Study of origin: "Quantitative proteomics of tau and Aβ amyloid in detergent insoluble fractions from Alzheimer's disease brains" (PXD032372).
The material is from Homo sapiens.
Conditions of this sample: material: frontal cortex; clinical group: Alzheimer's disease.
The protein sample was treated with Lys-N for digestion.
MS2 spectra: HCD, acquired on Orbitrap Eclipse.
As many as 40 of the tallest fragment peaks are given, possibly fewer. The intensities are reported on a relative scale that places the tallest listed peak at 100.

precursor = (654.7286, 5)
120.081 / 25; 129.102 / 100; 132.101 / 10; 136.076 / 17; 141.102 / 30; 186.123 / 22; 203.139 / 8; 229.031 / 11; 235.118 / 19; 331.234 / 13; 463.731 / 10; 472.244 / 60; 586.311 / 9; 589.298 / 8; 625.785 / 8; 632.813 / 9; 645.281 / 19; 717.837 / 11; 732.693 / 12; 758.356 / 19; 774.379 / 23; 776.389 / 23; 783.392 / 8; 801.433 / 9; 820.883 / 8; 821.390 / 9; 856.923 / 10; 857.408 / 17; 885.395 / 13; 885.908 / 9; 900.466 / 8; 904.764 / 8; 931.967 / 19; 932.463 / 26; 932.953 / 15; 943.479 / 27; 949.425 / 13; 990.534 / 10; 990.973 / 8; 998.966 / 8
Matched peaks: 120.081: immonium F | 132.101: y1+ | 136.076: immonium Y | 141.102: b2-H2O++ | 186.123: b1+ | 203.139: y2+ | 235.118: internal PH | 331.234: y3+ | 463.731: b8-NH3++ | 472.244: b8++ | 586.311: b5+ | 589.298: b10++ | 774.379: b13-H2O++ | 776.389: y19+++ | 801.433: y7+ | 856.923: b14++ | 904.764: b22+++ | 943.479: b8+
Candidate: (+57.02)-KLATDKNDPHLC(+57.02)DFIETHYLNEQVKAI
ID confidence: speculative, 15%
Other possibilities: KLATD(+57.02)KNDPHLC(+57.02)DFIETHYLNEQVKAI, speculative, 10%
Localization is not certain.